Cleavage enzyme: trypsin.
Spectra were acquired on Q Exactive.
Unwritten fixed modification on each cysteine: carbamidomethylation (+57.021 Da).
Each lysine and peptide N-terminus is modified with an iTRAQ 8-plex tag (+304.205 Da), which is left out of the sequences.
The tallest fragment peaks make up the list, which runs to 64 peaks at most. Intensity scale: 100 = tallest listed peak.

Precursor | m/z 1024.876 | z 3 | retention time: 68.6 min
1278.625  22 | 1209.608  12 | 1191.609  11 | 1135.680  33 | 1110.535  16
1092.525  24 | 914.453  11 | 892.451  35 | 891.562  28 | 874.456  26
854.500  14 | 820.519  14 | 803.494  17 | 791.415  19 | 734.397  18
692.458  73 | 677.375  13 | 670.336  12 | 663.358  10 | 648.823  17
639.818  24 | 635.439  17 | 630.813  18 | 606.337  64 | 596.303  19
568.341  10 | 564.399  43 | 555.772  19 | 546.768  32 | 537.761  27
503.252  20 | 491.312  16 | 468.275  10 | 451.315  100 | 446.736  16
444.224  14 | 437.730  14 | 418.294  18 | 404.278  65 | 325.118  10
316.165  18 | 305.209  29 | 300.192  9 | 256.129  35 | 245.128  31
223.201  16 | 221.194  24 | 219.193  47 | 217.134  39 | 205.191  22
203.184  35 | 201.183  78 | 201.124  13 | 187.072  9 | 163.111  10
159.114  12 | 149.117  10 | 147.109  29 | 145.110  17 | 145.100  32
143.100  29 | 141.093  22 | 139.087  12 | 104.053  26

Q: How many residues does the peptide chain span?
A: 25 residues in total.

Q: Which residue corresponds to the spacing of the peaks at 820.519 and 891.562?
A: The match is alanine (A): gap 71.043, residue mass 71.037.

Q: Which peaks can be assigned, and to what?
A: y1+ at 451.315, y2+ at 564.399, y3+ at 635.439, y4+ at 692.458, y5+ at 820.519, y6+ at 891.562, y8+ at 1135.680, y8++ at 568.341, b1+ at 404.278, b2+ at 491.312, b3+ at 606.337, b4+ at 663.358, b5+ at 734.397, b6+ at 791.415, b7+ at 892.451, b9+ at 1110.535, b10+ at 1209.608, y5-NH3+ at 803.494, b7-H2O+ at 874.456, b9-H2O+ at 1092.525, b10-H2O+ at 1191.609, b11-H2O+ at 1278.625, internal AD at 187.072, internal SL at 201.124, internal PF-CO at 217.134, internal PF at 245.128, internal VSL at 300.192, internal PFA at 316.165, internal PFAQ at 444.224, Imm-M at 104.053, intact tag at 305.209

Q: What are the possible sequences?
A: VSN(+0.98)GAGTMSVSLVADENPFAQGALK
ID confidence: 99%

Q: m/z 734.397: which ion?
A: The signal at m/z 734.397 is annotated b5+: the first 5 residues (VSNGA), charge 1+.

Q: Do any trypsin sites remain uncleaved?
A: The peptide contains none.

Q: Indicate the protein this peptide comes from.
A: Gelsolin (GSN, P06396), residues 303 to 327.

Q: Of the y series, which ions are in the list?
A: y1, y2, y3, y4, y5, y6 and y8.